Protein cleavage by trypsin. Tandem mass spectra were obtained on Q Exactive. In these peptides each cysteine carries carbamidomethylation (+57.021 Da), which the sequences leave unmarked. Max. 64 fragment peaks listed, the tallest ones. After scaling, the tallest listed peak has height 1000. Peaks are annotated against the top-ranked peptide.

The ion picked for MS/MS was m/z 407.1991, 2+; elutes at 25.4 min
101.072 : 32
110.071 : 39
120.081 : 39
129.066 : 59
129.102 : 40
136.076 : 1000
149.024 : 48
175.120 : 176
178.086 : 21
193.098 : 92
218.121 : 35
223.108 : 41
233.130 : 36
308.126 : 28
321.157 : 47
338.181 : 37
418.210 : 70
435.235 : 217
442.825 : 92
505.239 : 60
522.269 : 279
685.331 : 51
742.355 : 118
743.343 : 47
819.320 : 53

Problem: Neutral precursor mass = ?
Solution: In daltons, 812.384, from (m/z − 1.00728) × 2.

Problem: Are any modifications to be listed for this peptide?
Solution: The answer is no.

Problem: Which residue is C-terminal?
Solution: Arginine [R].

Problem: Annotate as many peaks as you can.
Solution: y1 175.12; y2 338.18; y3 435.24; y4 522.27; y5 685.33; y6 742.36; b2 129.07; y2-17 321.16; y3-17 418.21; y4-17 505.24; a2 101.07; internal-GYS 308.13; imm(Y) 136.08

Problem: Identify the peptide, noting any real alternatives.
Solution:
1) AGYSPYR, probability 99%